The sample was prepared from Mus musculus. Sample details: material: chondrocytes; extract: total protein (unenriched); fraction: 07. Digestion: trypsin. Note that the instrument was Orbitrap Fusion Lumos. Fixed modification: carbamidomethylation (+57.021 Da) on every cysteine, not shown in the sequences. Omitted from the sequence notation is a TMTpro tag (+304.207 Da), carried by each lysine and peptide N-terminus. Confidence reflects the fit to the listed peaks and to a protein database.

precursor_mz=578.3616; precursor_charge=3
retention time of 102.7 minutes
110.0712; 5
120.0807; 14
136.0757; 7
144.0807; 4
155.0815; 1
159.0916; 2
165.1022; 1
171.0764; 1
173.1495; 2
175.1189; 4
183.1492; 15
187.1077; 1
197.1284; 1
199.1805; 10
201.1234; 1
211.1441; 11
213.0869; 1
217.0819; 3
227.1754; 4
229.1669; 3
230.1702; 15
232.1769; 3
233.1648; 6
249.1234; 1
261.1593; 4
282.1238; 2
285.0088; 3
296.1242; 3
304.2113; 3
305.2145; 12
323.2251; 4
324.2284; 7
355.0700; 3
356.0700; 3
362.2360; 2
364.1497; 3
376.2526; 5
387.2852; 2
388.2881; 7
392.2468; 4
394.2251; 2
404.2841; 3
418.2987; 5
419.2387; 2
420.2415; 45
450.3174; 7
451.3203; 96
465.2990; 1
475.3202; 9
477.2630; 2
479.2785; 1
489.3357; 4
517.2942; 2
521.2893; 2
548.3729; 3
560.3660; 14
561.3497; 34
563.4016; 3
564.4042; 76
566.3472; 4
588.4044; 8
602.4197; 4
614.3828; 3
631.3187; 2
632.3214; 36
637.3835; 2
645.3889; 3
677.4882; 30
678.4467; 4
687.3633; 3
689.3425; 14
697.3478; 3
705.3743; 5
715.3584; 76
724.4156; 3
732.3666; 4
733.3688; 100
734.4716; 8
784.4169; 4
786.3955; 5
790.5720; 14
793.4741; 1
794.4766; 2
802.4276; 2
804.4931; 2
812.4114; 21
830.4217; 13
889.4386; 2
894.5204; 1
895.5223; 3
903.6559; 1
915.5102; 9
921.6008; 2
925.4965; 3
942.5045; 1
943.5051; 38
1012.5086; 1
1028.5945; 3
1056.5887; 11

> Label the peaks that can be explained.
451.32 y1+
564.40 y2+
677.49 y3+
790.57 y4+
903.66 y5+
420.24 b1+
517.29 b2+
632.32 b3+
733.37 b4+
830.42 b5+
943.51 b6+
1056.59 b7+
715.36 b4-H2O+
812.41 b5-H2O+
925.50 b6-H2O+
392.25 a1+
705.37 a4+
802.43 a5+
915.51 a6+
1028.59 a7+
183.15 int PI-CO
199.18 int IL-CO
211.14 int PI
213.09 int PD
217.08 int DT
227.18 int IL
324.23 int PIL
305.21 tag ion

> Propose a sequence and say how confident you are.
DPDTPILIIK, 99%

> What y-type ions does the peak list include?
y1, y2, y3, y4 and y5.

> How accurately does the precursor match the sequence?
Calculation gives m/z 578.3617, hence an error of -0.1 ppm.

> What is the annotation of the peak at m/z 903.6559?
Peak at m/z 903.6559, assigned y5+: the last 5 residues (ILIIK), charge 1+.

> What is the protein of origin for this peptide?
Advillin (Avil, O88398), residues 687 to 696.